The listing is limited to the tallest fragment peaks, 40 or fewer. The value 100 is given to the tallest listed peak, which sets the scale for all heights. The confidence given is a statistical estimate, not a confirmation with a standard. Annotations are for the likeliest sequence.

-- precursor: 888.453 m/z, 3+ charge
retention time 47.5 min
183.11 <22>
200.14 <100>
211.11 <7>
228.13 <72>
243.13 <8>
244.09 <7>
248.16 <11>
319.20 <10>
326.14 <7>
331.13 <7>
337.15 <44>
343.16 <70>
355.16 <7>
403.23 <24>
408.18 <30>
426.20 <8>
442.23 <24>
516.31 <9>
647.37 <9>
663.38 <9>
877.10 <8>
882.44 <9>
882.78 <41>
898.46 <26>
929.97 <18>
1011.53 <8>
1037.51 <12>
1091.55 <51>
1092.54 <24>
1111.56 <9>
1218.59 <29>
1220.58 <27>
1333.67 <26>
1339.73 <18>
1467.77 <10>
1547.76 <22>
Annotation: y2 (248.16) | y3 (319.20) | y6 (647.37) | y8 (898.46) | y9 (1011.53) | y12 (1339.73) | y13 (1467.77) | y16^2 (929.97) | y18^2 (1037.51) | y22^2 (1218.59) | b2 (228.13) | b2-17 (211.11) | b4-17 (355.16) | b5-17 (426.20) | a2 (200.14) | p-18^3 (882.44) | p-17^3 (882.78) | int. QD (244.09)
Best candidate: QVGSAFSQDYIQNTLLNHTQVATK - probable, 90%
Elemental formula: C116H183N33O39 | Cleavages seen: 10 of 23 | Protein match: Glutamate dehydrogenase (RAM_35035, A0A9R0UC81) | Location: 715-738 | Protein's organism: Amycolatopsis mediterranei | Order not shown by the fragments: Q1-V2, G3-F6, S7-Q8, D9-I11, N13-L15, N17-H18, T19-V21, T23-K24

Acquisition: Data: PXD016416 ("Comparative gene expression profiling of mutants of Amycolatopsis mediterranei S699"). Source organism: Amycolatopsis mediterranei S699. Recorded for this sample: material: cells. Proteins were digested with trypsin. Instrument | Q Exactive.